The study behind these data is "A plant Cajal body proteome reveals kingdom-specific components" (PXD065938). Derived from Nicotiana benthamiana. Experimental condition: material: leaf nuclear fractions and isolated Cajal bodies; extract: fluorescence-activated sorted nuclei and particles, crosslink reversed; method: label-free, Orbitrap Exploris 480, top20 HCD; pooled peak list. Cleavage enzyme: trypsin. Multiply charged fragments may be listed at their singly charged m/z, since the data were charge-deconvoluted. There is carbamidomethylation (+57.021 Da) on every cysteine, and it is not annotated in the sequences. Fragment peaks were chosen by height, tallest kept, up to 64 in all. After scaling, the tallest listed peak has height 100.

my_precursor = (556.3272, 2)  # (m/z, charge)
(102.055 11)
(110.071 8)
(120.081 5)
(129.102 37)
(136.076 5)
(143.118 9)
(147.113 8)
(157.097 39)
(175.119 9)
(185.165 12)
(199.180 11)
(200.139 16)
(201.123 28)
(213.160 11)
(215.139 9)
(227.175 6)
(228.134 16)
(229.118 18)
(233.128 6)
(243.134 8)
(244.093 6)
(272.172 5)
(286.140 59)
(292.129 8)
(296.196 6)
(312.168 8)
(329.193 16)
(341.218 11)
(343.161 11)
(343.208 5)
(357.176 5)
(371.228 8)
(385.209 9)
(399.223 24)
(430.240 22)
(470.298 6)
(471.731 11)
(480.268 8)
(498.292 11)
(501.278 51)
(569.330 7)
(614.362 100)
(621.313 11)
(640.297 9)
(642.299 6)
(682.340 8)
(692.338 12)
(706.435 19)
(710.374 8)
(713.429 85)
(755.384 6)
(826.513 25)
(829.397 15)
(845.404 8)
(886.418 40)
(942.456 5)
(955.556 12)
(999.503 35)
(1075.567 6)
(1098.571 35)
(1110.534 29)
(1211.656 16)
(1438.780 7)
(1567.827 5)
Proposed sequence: GVEIVIATPGR
Reliability: secure
Modified residues: none
Formula: C49H86N14O15
Calculated mass: 1110.6397 Da
Mass error: +0.1 ppm
Intensity explained: 57%
Neutral mass: 1110.640 Da
Interpreted peaks:
- 102.055: imm E
- 129.102: a2
- 157.097: b2
- 175.119: y1
- 185.165: internal-IV-CO
- 201.123: internal-VE-CO
- 213.160: internal-IV
- 215.139: internal-EI-CO
- 229.118: internal-VE
- 243.134: internal-EI
- 286.140: b3
- 312.168: y3-NH3
- 329.193: y3
- 371.228: a4
- 399.223: b4
- 430.240: y4
- 470.298: a5
- 498.292: b5
- 501.278: y5
- 614.362: y6
- 713.429: y7
- 826.513: y8
- 955.556: y9